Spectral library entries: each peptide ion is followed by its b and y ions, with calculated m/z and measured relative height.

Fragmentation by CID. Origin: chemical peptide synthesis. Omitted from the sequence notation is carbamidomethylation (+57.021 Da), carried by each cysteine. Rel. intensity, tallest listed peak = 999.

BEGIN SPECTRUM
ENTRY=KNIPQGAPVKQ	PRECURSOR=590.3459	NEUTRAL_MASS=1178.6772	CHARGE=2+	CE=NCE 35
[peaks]
243.15  43 b2
275.17  124 y2
300.18  1 y6^2
319.68  3 b6^2
355.20  13 b7^2
356.23  302 b3
364.21  1 y7^2
374.24  18 y3
403.73  28 b8^2
412.73  51 y8^2
453.26  42 b9^2
453.28  42 b4
469.28  9 y9^2
471.29  389 y4
517.31  55 b10^2
526.30  78 y10^2
542.33  36 y5
581.34  163 b5
599.35  51 y6
638.36  30 b6
709.40  535 b7
727.41  12 y7
806.45  40 b8
824.46  999 y8
905.52  658 b9
937.55  128 y9
1033.62  422 b10
1051.59  250 y10
END SPECTRUM

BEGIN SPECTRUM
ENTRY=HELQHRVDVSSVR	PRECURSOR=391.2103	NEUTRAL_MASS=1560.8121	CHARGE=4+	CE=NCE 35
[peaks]
137.60  4 y2^2
175.12  64 y1
181.11  8 y3^2
215.77  23 b5^3
224.63  63 y4^2
254.63  17 b4^2
267.11  25 b2
267.81  38 b6^3
274.16  105 y5^2
274.19  105 y2
300.83  14 b7^3
306.51  9 y8^3
323.16  25 b5^2
331.68  8 y6^2
339.17  999 b8^3
352.20  29 y9^3
361.22  363 y3
372.20  182 b9^3
380.19  144 b3
381.21  9 y7^2
401.21  128 b10^3
401.21  128 b6^2
430.22  32 b11^3
432.58  14 y11^3
448.25  289 y4
450.74  25 b7^2
459.26  71 y8^2
463.24  21 b12^3
475.59  19 y12^3
508.25  333 b4
508.26  333 b8^2
527.79  136 y9^2
547.32  92 y5
557.79  317 b9^2
591.82  3 y10^2
601.31  25 b10^2
644.82  12 b11^2
645.31  12 b5
648.36  2 y11^2
662.35  4 y6
694.36  1 b12^2
761.42  4 y7
801.41  1 b6
917.52  1 y8
1015.51  1 b8
END SPECTRUM

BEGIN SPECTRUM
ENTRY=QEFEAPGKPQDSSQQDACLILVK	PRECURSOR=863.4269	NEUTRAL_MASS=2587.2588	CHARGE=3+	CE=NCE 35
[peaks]
246.18  2 y2
258.11  11 b2
293.22  1 y5^2
359.27  58 y3
373.24  2 y6^2
405.18  21 b3
444.22  1 b8^2
472.35  28 y4
530.30  6 y9^2
534.22  22 b4
556.77  6 b10^2
585.43  37 y5
594.33  9 y10^2
605.26  127 b5
637.84  8 y11^2
657.80  6 b12^2
681.36  18 y12^2
701.32  15 b13^2
702.31  8 b6
745.46  31 y6
759.33  7 b7
765.35  19 b14^2
802.90  11 y14^2
816.50  76 y7
829.38  10 b15^2
851.43  401 y15^2
886.89  16 b16^2
887.43  21 b8
922.41  14 b17^2
931.53  90 y8
943.99  39 y17^2
984.48  61 b9
992.51  999 y18^2
1028.03  286 y19^2
1058.97  10 b19^2
1059.59  101 y9
1092.55  103 y20^2
1112.54  3 b10
1115.51  48 b20^2
1166.09  305 y21^2
1172.05  10 b21^2
1187.65  24 y10
1221.58  24 b22^2
1227.56  3 b11
1230.61  16 y22^2
1274.68  23 y11
1314.60  4 b12
1361.71  55 y12
1401.63  6 b13
1476.74  8 y13
1529.69  1 b14
1701.85  7 y15
END SPECTRUM

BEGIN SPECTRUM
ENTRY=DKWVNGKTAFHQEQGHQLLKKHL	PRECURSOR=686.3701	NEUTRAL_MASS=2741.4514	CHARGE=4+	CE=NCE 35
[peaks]
199.13  4 y3^2
213.48  9 y5^3
244.13  54 b2
251.18  48 y6^3
263.18  5 y4^2
265.14  13 b4^2
269.16  141 y2
293.86  1 y7^3
310.50  4 b8^3
322.16  6 b5^2
334.18  6 b9^3
358.56  12 y9^3
376.26  7 y6^2
383.20  20 b10^3
397.26  36 y3
401.24  13 y10^3
430.21  99 b3
440.29  30 y7^2
444.26  11 y11^3
465.25  17 b8^2
471.57  14 b12^3
486.94  19 y12^3
508.82  89 y8^2
514.59  31 b13^3
525.35  42 y4
529.28  92 b4
532.63  71 y13^3
537.33  41 y9^2
557.27  64 b14^3
574.30  45 b10^2
576.28  43 b15^3
581.65  56 y14^3
601.36  85 y10^2
605.33  82 y15^3
621.97  173 b16^3
638.43  92 y5
639.01  126 y16^3
642.83  256 b11^2
643.32  359 b5
664.65  191 b17^3
665.88  210 y11^2
700.34  29 b6
700.72  29 y18^3
702.35  131 b18^3
706.86  29 b12^2
729.91  59 y12^2
738.73  134 y19^3
751.52  89 y6
771.76  298 y20^3
798.44  88 y13^2
825.44  480 b21^3
828.44  223 b7
833.78  999 y21^3
863.92  53 b15^2
871.13  67 b22^3
871.98  116 y14^2
876.48  102 y22^3
879.58  40 y7
907.49  64 y15^2
929.48  11 b8
932.45  163 b16^2
958.02  136 y16^2
996.48  18 b17^2
1000.52  16 b9
1016.64  7 y8
1022.07  9 y17^2
1050.58  22 y18^2
1053.02  41 b18^2
1073.66  10 y9
1107.60  71 y19^2
1109.56  53 b19^2
1147.59  16 b10
1173.61  20 b20^2
1201.72  8 y10
1237.66  8 b21^2
1284.65  5 b11
1330.76  2 y11
1458.82  1 y12
1595.88  1 y13
END SPECTRUM

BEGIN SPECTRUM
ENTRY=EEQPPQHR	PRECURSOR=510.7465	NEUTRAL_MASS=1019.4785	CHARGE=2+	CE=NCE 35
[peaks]
175.12  74 y1
259.09  177 b2
269.15  45 y4^2
312.18  90 y2
317.67  476 y5^2
387.15  441 b3
446.23  106 y7^2
537.29  71 y4
634.34  999 y5
762.40  117 y6
846.37  41 b7
END SPECTRUM

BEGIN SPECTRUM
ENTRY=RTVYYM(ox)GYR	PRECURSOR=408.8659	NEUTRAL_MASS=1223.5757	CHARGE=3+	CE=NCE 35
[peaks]
175.12  176 y1
179.12  2 b3^2
198.11  16 y3^2
258.16  18 b2
260.65  32 b4^2
271.62  239 y4^2
338.18  68 y2
342.18  212 b5^2
353.15  355 y5^2
357.22  254 b3
395.20  999 y3
415.70  295 b6^2
434.69  129 y6^2
444.21  73 b7^2
484.22  50 y7^2
520.29  700 b4
525.74  26 b8^2
542.24  499 y4
683.35  349 b5
705.30  127 y5
830.39  2 b6
868.37  2 y6
887.41  1 b7
END SPECTRUM

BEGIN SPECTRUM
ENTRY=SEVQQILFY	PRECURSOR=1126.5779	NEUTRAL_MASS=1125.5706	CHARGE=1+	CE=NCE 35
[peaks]
316.15  5 b3
329.15  4 y2
442.23  3 y3
444.21  15 b4
555.32  14 y4
572.27  63 b5
683.38  35 y5
685.35  304 b6
798.44  452 b7
811.43  42 y6
910.50  59 y7
945.50  999 b8
1039.55  1 y8
END SPECTRUM

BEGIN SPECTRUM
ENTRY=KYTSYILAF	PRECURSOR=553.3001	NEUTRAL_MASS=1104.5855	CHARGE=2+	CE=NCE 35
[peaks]
166.09  306 y1
237.12  327 y2
292.17  14 b2
322.16  9 b5^2
350.21  149 y3
393.21  68 b3
435.24  431 b7^2
463.29  139 y4
470.76  984 b8^2
480.25  95 b4
626.35  33 y5
643.31  132 b5
713.39  51 y6
756.39  271 b6
814.43  13 y7
869.48  759 b7
940.51  999 b8
977.50  6 y8
END SPECTRUM

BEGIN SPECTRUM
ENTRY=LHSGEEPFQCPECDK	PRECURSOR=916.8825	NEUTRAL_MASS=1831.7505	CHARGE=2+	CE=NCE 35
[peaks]
262.14  7 y2
338.18  52 b3
395.20  1 b4
422.17  72 y3
449.21  2 b8^2
513.24  11 b9^2
524.25  66 b5
542.22  17 y8^2
551.21  22 y4
590.74  30 y9^2
593.25  6 b10^2
648.27  496 y5
653.29  405 b6
655.26  23 y10^2
706.30  9 b12^2
719.78  5 y11^2
748.30  4 y12^2
750.34  16 b7
786.32  9 b13^2
791.81  135 y13^2
808.30  388 y6
843.83  79 b14^2
860.34  312 y14^2
897.41  99 b8
936.35  68 y7
1025.47  324 b9
1083.42  37 y8
1180.48  999 y9
1185.50  379 b10
1282.55  7 b11
1309.52  243 y10
1411.59  94 b12
1438.56  40 y11
1495.58  362 y12
1571.63  37 b13
1582.61  744 y13
1686.65  52 b14
END SPECTRUM

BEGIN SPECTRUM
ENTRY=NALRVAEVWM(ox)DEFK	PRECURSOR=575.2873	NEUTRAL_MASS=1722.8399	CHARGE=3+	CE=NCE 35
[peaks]
186.09  42 b2
212.12  2 y3^2
228.14  3 b4^2
277.67  12 b5^2
294.18  76 y2
299.17  33 b3
313.19  32 b6^2
343.15  24 y5^2
377.71  131 b7^2
423.22  18 y3
427.25  194 b8^2
436.19  279 y6^2
455.27  22 b4
485.72  270 y7^2
520.29  102 b9^2
538.25  142 y4
550.24  65 y8^2
554.34  114 b5
585.76  24 y9^2
593.81  59 b10^2
625.38  67 b6
635.29  20 y10^2
651.32  27 b11^2
685.29  286 y5
713.35  155 y11^2
715.84  147 b12^2
754.42  309 b7
769.89  999 y12^2
789.37  172 b13^2
805.41  88 y13^2
853.49  263 b8
871.37  466 y6
970.43  86 y7
1039.57  17 b9
1099.48  43 y8
1170.51  2 y9
1186.60  2 b10
1269.58  1 y10
1430.67  1 b12
END SPECTRUM

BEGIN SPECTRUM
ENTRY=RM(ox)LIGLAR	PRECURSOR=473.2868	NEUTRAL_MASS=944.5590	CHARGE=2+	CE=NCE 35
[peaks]
175.12  656 y1
246.16  36 y2
294.17  26 b5^2
304.14  68 b2
321.72  4 y6^2
350.71  37 b6^2
359.24  41 y3
386.23  94 b7^2
395.24  635 y7^2
416.26  185 y4
417.23  113 b3
529.35  129 y5
530.31  193 b4
587.33  132 b5
642.43  241 y6
700.42  475 b6
771.45  999 b7
789.47  509 y7
END SPECTRUM

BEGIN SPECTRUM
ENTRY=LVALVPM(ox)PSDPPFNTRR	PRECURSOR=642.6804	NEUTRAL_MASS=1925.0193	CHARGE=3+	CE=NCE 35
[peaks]
213.16  56 b2
284.20  60 b3
331.22  1 y2
347.19  8 y5^2
397.28  105 b4
432.27  2 y3
444.25  145 y7^2
496.35  217 b5
501.76  3 y8^2
545.28  29 y9^2
546.31  75 y4
593.40  20 b6
593.80  20 y10^2
667.32  8 y11^2
693.38  7 y5
715.85  999 y12^2
740.44  4 b7
765.38  242 y13^2
790.43  10 y6
821.92  142 y14^2
837.49  12 b8
857.44  799 y15^2
887.48  75 y7
906.97  15 y16^2
924.52  1 b9
1002.51  2 y8
1039.55  32 b10
1089.54  1 y9
1136.60  1 b11
1186.60  1 y10
1430.68  1 y12
END SPECTRUM

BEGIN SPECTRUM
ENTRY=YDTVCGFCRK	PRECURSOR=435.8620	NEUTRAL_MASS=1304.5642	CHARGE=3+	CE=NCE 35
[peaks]
147.11  19 y1
152.11  1 y2^2
279.10  276 b2
303.21  5 y2
305.66  5 y4^2
334.17  28 y5^2
380.15  26 b3
414.19  164 y6^2
463.24  7 y3
479.21  8 b4
514.24  999 y8^2
571.76  816 y9^2
580.24  19 b9^2
610.31  5 y4
639.24  1 b5
667.33  11 y5
696.27  4 b6
827.37  9 y6
843.33  1 b7
926.43  1 y7
1003.36  1 b8
END SPECTRUM

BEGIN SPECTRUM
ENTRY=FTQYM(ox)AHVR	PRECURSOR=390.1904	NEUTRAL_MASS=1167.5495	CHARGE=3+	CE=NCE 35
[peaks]
137.60  1 y2^2
175.12  21 y1
206.13  4 y3^2
241.65  5 y4^2
249.12  337 b2
274.19  24 y2
315.16  27 y5^2
377.18  28 b3
396.69  226 y6^2
411.25  22 y3
448.19  7 b7^2
460.72  999 y7^2
482.28  59 y4
511.25  964 y8^2
540.25  6 b4
629.32  22 y5
687.28  3 b5
758.32  2 b6
792.38  25 y6
920.44  1 y7
END SPECTRUM